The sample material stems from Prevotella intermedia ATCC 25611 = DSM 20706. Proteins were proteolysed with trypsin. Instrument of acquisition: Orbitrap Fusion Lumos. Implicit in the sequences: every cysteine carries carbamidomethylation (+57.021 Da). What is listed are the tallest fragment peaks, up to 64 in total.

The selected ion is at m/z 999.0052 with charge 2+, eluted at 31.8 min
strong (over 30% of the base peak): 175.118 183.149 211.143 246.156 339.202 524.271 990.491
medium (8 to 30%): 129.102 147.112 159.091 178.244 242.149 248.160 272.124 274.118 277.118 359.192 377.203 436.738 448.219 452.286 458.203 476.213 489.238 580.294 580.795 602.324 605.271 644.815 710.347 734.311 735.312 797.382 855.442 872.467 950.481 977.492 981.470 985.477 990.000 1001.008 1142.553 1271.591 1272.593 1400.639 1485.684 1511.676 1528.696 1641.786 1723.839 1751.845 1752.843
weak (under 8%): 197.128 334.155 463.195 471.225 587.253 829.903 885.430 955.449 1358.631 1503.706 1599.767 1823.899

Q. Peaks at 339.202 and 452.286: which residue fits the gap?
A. Gap 113.084: leucine or isoleucine (L/I), residue mass 113.084.

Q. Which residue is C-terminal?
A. Arginine (R).

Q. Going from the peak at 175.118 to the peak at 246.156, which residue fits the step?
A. The spacing comes out at 71.038. That corresponds to alanine (A), residue mass 71.037.

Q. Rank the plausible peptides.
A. {"(+26)-ALQIQEEGTENRINEAR": 0.90}

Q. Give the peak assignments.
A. [(175.12, "y1+"), (183.15, "a2+"), (211.14, "b2+"), (242.15, "LQ internal"), (246.16, "y2+"), (339.20, "b3+"), (452.29, "b4+"), (471.23, "y4-H2O+"), (489.24, "y4+"), (580.29, "y10++"), (580.80, "y10++ M+1"), (602.32, "y5+"), (644.82, "y11++"), (829.90, "y14++"), (855.44, "y7-NH3+"), (872.47, "y7+"), (885.43, "y15-NH3++"), (950.48, "y16++"), (990.00, "precursor-H2O++"), (990.49, "precursor-NH3++"), (1142.55, "y10-NH3+"), (1271.59, "y11-NH3+"), (1272.59, "y11-NH3+ M+1"), (1400.64, "y12-NH3+"), (1528.70, "y13-NH3+"), (1641.79, "y14-NH3+"), (1751.85, "b15+"), (1752.84, "b15+ M+1")]

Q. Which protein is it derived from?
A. LemA family protein (CTM50_06240, A0A2D3NB85), residues 130 to 146 (shared; other genes: 3).

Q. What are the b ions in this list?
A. b2, b3, b4 and b15.

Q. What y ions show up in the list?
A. y1, y2, y4, y5, y7, y10, y11, y14 and y16.

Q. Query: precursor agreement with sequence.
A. Calculated m/z: 999.0060; error: -0.8 ppm.